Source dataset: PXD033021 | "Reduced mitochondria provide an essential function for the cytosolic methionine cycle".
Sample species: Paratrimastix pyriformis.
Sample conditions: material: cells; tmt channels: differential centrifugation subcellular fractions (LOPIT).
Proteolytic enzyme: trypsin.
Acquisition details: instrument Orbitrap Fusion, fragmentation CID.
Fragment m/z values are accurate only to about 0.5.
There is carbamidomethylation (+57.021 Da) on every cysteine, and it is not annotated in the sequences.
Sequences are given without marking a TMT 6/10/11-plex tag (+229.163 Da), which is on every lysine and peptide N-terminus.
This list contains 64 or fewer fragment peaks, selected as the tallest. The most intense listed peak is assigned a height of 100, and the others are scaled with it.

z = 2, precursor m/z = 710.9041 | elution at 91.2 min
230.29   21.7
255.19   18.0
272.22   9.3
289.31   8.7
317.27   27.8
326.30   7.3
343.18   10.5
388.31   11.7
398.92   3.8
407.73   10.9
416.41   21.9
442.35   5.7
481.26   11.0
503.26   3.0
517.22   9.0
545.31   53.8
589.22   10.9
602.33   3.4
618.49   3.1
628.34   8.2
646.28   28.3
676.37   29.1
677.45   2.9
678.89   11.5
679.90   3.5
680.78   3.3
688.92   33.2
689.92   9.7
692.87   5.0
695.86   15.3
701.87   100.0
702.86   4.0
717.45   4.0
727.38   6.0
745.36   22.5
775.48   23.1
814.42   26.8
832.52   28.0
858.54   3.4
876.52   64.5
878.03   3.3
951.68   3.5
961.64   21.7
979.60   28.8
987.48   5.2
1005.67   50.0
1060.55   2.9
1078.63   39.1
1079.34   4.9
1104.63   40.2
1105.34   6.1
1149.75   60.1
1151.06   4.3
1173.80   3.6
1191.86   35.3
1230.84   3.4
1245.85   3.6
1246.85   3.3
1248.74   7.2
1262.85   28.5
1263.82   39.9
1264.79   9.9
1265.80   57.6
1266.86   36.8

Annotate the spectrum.
272.22: y2 | 343.18: y3 | 442.35: y4 | 676.37: y6 | 775.48: y7 | 876.52: y8 | 1005.67: y9 | 503.26: y9^2 | 1104.63: y10 | 317.27: b1 | 416.41: b2 | 545.31: b3 | 646.28: b4 | 745.36: b5 | 832.52: b6 | 979.60: b7 | 1078.63: b8 | 1149.75: b9 | 255.19: y2-NH3 | 326.30: y3-NH3 | 858.54: y8-H2O | 987.48: y9-H2O | 628.34: b4-H2O | 727.38: b5-H2O | 814.42: b6-H2O | 961.64: b7-H2O | 1060.55: b8-H2O | 289.31: a1 | 388.31: a2 | 517.22: a3 | 618.49: a4 | 717.45: a5 | 701.87: precursor-H2O^2 | 677.45: y6 13C

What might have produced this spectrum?
SVETVSFVAPR
Confidence: near certain

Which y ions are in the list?
y2, y3, y4, y6, y7, y8, y9 and y10.

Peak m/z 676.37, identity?
m/z 676.37 is y6: the last 6 residues (SFVAPR), charge 1+.

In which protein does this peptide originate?
Coronin (PAPYR_8225, A0ABQ8UB24), residues 386 to 396.

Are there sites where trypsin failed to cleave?
None.